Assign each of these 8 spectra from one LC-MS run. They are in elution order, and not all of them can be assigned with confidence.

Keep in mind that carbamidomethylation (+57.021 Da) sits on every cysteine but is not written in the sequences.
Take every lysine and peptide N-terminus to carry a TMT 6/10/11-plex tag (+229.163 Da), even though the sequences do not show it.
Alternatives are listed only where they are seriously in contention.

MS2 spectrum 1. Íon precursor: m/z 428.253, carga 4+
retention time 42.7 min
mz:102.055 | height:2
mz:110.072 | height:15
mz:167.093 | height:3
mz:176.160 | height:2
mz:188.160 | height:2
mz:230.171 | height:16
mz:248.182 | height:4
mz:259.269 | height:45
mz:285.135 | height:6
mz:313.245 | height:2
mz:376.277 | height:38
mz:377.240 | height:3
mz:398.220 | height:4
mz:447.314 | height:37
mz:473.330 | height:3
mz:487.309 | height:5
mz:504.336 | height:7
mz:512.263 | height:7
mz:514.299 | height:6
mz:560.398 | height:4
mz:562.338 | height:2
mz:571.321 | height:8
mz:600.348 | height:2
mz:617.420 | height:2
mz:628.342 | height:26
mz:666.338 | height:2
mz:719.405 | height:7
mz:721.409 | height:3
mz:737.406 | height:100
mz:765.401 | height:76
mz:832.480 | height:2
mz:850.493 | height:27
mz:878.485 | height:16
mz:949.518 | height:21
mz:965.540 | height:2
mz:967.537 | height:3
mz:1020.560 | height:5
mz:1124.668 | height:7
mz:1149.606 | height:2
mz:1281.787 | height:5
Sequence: FHGGHIAAEIAK via the M+1 peak, 0.99
Fragment matches: 102.055 [E immonium], 110.072 [H immonium], 230.171 [intact tag], 376.277 [y1], 377.240 [b1], 447.314 [y2], 514.299 [b2], 560.398 [y3], 571.321 [b3], 600.348 [a4], 628.342 [b4], 737.406 [a5], 765.401 [b5], 850.493 [a6], 878.485 [b6], 949.518 [b7], 1020.560 [b8], 1149.606 [b9]

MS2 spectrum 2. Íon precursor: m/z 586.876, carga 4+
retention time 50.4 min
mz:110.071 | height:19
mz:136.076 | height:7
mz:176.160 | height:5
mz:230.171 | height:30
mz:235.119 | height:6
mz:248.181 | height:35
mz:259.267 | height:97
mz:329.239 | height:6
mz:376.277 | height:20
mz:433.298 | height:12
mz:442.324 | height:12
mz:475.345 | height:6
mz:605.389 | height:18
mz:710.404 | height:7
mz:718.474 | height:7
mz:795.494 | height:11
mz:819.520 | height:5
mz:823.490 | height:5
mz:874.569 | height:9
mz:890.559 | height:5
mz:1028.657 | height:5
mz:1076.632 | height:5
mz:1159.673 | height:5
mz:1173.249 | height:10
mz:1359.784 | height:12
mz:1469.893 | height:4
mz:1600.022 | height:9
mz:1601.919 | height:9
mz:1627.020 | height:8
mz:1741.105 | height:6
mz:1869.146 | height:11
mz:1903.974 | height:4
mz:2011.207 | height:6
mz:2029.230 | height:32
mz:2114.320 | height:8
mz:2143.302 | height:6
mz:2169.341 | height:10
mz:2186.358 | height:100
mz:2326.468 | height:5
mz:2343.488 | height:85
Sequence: QNEKKPTLIEVK via the M+1 peak, 0.75
Fragment matches: 230.171 [intact tag], 376.277 [y1], 475.345 [y2], 1028.657 [y7], 1627.020 [b8], 1869.146 [b10], 2343.488 [p]

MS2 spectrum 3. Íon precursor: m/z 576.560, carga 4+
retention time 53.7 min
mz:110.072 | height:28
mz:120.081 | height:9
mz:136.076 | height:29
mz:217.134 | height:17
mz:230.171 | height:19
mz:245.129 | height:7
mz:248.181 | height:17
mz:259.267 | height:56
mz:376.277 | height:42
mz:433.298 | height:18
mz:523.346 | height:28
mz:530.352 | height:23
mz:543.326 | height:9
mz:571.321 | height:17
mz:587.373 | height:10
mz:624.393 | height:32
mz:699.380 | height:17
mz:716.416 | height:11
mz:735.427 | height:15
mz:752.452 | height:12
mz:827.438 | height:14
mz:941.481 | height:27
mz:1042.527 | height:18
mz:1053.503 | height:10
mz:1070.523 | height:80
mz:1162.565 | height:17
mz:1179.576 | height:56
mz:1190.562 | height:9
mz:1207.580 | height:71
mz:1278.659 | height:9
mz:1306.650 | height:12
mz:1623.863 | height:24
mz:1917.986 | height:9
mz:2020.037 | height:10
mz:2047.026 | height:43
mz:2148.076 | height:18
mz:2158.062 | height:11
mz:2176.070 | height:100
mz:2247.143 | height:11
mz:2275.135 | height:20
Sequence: FGHQQNEHVPFQTFK via the M+1 peak, 0.99
Fragment matches: 110.072 [H immonium], 120.081 [F immonium], 217.134 [internal PF-28], 230.171 [intact tag], 245.129 [internal PF], 376.277 [y1], 523.346 [y2], 543.326 [a3], 571.321 [b3], 624.393 [y3], 699.380 [b4], 735.427 [y4-17], 752.452 [y4], 827.438 [b5], 941.481 [b6], 1042.527 [a7], 1053.503 [b7-17], 1070.523 [b7], 1190.562 [b8-17], 1207.580 [b8], 1278.659 [a9], 1306.650 [b9]

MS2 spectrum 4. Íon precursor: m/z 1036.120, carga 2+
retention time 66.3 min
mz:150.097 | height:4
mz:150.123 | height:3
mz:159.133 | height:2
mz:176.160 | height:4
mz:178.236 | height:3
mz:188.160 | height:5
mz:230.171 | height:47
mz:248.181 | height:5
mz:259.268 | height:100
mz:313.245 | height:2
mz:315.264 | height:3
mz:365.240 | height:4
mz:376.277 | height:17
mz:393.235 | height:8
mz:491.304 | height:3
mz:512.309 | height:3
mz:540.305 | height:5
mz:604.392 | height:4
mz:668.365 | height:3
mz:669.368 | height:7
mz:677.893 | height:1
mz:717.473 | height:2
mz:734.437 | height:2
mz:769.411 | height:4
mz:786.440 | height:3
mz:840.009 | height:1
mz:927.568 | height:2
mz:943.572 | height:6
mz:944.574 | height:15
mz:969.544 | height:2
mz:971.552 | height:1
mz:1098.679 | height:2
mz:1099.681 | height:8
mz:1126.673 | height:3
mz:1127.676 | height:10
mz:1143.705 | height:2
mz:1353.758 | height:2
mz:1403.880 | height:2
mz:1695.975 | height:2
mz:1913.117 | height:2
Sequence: YFQTKPELLDK via the M+2 peak, 0.99
Fragment matches: 230.171 [intact tag], 365.240 [a1], 376.277 [y1], 393.235 [b1], 491.304 [y2], 512.309 [a2], 540.305 [b2], 604.392 [y3], 668.365 [b3], 669.368 [b3 isotope], 717.473 [y4], 769.411 [b4], 943.572 [y6], 944.574 [y6 isotope], 1098.679 [a5], 1099.681 [a5 isotope], 1126.673 [b5], 1127.676 [b5 isotope]

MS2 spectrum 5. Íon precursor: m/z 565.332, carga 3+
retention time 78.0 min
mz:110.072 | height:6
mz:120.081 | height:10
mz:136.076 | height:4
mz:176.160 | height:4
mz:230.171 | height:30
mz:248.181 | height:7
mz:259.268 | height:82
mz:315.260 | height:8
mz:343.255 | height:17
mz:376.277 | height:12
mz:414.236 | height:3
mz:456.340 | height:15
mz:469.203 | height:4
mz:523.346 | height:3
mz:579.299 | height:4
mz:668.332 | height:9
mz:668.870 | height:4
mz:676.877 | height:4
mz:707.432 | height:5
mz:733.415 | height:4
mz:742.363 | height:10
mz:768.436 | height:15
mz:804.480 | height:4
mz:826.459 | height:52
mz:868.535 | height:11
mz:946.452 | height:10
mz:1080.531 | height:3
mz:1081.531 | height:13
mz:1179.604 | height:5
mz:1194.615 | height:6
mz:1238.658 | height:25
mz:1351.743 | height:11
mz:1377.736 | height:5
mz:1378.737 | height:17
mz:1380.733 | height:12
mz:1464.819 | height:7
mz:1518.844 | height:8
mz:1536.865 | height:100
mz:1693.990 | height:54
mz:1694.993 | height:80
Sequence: LLPLSDLGSGGGK with a sodium ion in place of a proton (+21.982 Da) (unlocalised), 0.30
Fragment matches: 230.171 [intact tag], 315.260 [a1], 343.255 [b1], 376.277 [y1], 456.340 [b2], 804.480 [y7], 1238.658 [y11], 1351.743 [y12], 1693.990 [p], 1694.993 [p isotope]

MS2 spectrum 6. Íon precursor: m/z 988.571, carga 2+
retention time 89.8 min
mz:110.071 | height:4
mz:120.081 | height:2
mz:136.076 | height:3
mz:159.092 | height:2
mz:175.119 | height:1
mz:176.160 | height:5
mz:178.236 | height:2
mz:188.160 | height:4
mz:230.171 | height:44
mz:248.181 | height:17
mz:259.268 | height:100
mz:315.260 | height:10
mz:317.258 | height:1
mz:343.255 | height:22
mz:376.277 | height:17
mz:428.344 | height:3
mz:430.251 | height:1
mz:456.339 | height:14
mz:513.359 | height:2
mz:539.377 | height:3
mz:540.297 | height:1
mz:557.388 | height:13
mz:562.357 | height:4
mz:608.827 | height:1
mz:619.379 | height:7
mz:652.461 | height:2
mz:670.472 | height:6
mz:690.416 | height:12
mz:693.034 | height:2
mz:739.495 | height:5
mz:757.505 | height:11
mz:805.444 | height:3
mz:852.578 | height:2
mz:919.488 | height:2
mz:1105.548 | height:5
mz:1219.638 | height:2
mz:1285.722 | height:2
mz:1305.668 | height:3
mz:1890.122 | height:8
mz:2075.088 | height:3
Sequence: LITLSIGENDAGWK via the M+1 peak, 0.99
Fragment matches: 159.092 [W immonium], 230.171 [intact tag], 315.260 [a1], 343.255 [b1], 376.277 [y1], 428.344 [a2], 456.339 [b2], 539.377 [b3-18], 557.388 [b3], 562.357 [y2], 619.379 [y3], 652.461 [b4-18], 670.472 [b4], 690.416 [y4], 739.495 [b5-18], 757.505 [b5], 805.444 [y5], 852.578 [b6-18], 919.488 [y6], 1105.548 [y8], 1285.722 [b10], 1305.668 [y10]

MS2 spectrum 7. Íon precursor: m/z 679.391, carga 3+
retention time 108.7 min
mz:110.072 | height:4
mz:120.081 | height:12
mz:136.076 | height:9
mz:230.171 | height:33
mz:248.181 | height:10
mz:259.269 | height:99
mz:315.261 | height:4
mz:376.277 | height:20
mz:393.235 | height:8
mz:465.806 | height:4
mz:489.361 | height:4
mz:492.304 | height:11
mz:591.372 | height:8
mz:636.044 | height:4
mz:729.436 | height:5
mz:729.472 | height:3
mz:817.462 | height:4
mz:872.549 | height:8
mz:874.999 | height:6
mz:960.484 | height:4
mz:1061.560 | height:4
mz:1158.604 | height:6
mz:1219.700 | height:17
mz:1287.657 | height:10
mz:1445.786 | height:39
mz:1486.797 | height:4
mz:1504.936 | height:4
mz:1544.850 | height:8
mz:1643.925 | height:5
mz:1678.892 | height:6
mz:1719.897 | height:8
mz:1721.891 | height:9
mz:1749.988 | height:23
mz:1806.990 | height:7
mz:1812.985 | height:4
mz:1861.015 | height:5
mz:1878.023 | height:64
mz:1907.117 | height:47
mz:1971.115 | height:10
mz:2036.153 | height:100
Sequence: YVVPEFAEITFLK + a sodium ion in place of a proton (+21.982 Da) (site open), 0.90
Fragment matches: 120.081 [F immonium], 136.076 [Y immonium], 230.171 [intact tag], 376.277 [y1], 393.235 [b1], 489.361 [y2], 492.304 [b2], 591.372 [b3], 817.462 [b5], 1219.700 [y8], 1445.786 [y10], 1544.850 [y11], 1643.925 [y12], 2036.153 [p]

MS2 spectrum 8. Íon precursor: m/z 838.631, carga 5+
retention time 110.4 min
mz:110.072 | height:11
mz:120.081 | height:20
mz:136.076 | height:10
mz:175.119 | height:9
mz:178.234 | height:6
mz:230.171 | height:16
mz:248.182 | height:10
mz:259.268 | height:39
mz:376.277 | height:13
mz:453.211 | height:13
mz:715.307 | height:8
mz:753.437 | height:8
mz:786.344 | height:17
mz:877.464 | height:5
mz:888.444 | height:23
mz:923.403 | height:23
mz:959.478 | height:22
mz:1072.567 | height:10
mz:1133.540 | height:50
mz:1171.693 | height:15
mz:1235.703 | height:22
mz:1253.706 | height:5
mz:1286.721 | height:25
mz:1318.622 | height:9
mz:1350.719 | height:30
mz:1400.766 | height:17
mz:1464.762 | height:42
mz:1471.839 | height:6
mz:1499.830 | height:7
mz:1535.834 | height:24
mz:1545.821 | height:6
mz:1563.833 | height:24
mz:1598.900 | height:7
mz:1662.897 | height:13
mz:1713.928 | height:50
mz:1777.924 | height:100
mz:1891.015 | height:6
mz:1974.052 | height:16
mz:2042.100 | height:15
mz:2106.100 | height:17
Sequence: LM[Oxidation]NAGIRPHN[Deamidated]NVVDITNFVLLEYGQPLHAFDYDR via the M+1 peak, 0.85
Fragment matches: 110.072 [H immonium], 120.081 [F immonium], 136.076 [Y immonium], 175.119 [y1], 230.171 [intact tag], 453.211 [y3], 715.307 [y5], 786.344 [y6], 923.403 [y7], 959.478 [y16-18^2+], 1133.540 [y9], 1171.693 [b9-64], 1235.703 [b9], 1286.721 [b10-64], 1318.622 [y11], 1350.719 [b10], 1400.766 [b11-64], 1464.762 [b11], 1499.830 [b12-64], 1535.834 [a12], 1545.821 [b12-18], 1563.833 [b12], 1598.900 [b13-64], 1662.897 [b13], 1713.928 [b14-64], 1777.924 [b14], 1891.015 [b15], 1974.052 [b16-18], 2042.100 [b17-64], 2106.100 [b17]

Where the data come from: Sample from Bacillus subtilis PY79. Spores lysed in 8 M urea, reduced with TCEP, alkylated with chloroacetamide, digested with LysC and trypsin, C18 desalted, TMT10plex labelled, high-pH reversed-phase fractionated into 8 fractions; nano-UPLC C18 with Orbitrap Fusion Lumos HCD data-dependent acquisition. Conditions of this sample: strain: PY79; material: mature spores; extract: high pH reversed-phase peptide fraction; fraction: 6. Enzyme used for proteolysis: trypsin.